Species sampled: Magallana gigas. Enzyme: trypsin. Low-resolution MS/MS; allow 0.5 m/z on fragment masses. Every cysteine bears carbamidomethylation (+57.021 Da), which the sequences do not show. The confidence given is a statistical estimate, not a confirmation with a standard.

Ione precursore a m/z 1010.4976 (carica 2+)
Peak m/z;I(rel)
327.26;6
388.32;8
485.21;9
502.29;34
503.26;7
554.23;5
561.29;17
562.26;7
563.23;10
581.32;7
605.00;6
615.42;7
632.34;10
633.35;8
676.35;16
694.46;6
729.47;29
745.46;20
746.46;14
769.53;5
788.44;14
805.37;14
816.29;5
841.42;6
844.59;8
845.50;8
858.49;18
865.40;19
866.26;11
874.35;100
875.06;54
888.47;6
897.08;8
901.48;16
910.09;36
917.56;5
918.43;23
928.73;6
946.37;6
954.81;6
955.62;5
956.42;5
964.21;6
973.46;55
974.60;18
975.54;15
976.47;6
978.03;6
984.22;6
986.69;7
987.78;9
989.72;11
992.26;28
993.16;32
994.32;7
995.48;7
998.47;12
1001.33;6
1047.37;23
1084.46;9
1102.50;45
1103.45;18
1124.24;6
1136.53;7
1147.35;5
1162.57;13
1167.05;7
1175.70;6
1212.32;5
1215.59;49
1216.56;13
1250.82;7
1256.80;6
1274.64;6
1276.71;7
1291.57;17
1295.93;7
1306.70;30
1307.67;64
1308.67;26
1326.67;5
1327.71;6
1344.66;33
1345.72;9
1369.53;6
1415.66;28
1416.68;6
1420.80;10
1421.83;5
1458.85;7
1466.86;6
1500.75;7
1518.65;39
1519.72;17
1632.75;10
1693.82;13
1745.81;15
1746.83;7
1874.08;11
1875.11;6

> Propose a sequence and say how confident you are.
NLVDYAELEDENINLQK
Conf.: 0.99

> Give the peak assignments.
b3 = 327.26, y3 = 388.32, y4-NH3 = 485.21, y4 = 502.29, y4 13C = 503.26, y5 = 615.42, b6 = 676.35, y6 = 729.47, b7-NH3 = 788.44, b7 = 805.37, y7-NH3 = 841.42, y7 = 858.49, y15 2+ = 897.08, b8-NH3 = 901.48, b8 = 918.43, y8 = 973.46, y8 13C = 974.60, b9 = 1047.37, y9-H2O = 1084.46, y9 = 1102.50, y9 13C = 1103.45, b10 = 1162.57, y10 = 1215.59, y10 13C = 1216.56, b11-NH3 = 1274.64, b11 = 1291.57, y11-H2O = 1326.67, y11-NH3 = 1327.71, y11 = 1344.66, y11 13C = 1345.72, y12 = 1415.66, y12 13C = 1416.68, b13-H2O = 1500.75, b13 = 1518.65, b13 13C = 1519.72, b14 = 1632.75, y14 = 1693.82, b15 = 1745.81, b15 13C = 1746.83